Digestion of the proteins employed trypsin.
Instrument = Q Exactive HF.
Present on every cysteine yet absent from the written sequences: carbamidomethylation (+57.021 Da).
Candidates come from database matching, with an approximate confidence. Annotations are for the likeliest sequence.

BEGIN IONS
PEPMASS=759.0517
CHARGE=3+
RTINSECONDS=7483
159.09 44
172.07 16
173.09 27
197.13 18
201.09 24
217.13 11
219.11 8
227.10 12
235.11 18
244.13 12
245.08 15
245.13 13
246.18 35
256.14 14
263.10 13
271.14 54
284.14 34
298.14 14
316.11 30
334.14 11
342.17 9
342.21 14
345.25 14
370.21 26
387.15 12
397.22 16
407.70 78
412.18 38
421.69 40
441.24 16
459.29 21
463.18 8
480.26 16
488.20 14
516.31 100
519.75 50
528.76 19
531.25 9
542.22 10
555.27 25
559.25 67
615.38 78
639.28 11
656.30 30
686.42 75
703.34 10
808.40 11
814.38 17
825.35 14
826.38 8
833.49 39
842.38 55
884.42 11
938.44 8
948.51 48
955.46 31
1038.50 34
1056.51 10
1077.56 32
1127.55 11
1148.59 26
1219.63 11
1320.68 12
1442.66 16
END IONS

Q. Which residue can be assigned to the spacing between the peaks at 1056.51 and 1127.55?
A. It works out to 71.04, which fits alanine (A) (residue mass 71.04).

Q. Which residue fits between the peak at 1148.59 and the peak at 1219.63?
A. Delta = 71.04; match: alanine (A) (residue mass 71.04).

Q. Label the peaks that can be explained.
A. y(2) +VK at 246.18; y(3) +V at 345.25; y(4) +N at 459.29; y(5) +G at 516.31; y(6) +V at 615.38; y(7) +A at 686.42; y(8) +F at 833.49; y(9) +D at 948.51; y(10) +E at 1077.56; y(11) +A at 1148.59; y(12) +A at 1219.63; y(13) +T at 1320.68; b(2) +FP at 245.13; b(5) +EAN at 559.25; b(6) +P at 656.30; b(7) +W at 842.38; b(8) +L at 955.46; b(9) +T at 1056.51; b(10) +A at 1127.55; b(13) +AED at 1442.66; b(5)-NH3 at 542.22; b(6)-NH3 at 639.28; b(7)-NH3 at 825.35; b(8)-NH3 at 938.44; b(9)-H2O at 1038.50; a(2) at 217.13; a(5) at 531.25; a(7) at 814.38; GN internal at 172.07; TA internal at 173.09; EA internal at 201.09; FA internal at 219.11; PE internal at 227.10; DF-CO internal at 235.11; TAA internal at 244.13; ED internal at 245.08; PW-CO internal at 256.14; DF internal at 263.10; VGN internal at 271.14; PW internal at 284.14; PEA internal at 298.14; AED internal at 316.11; DFA internal at 334.14; AVGN internal at 342.17; VGNV internal at 370.21; AAED internal at 387.15; PWL internal at 397.22; PEAN internal at 412.18; AEDF internal at 463.18; W immonium at 159.09

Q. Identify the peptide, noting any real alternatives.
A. FPEANPWLTAAEDFAVGNVVK
Confidence in the match: fairly high, 95%

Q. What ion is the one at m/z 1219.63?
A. At m/z 1219.63: y(12), corresponding to the last 12 residues (AAEDFAVGNVVK), charge 1+.

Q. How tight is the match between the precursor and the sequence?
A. m/z (calc) = 759.0513; error = +0.5 ppm.

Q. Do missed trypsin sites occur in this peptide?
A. Count: 0.

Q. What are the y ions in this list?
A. y2, y3, y4, y5, y6, y7, y8, y9, y10, y11, y12 and y13.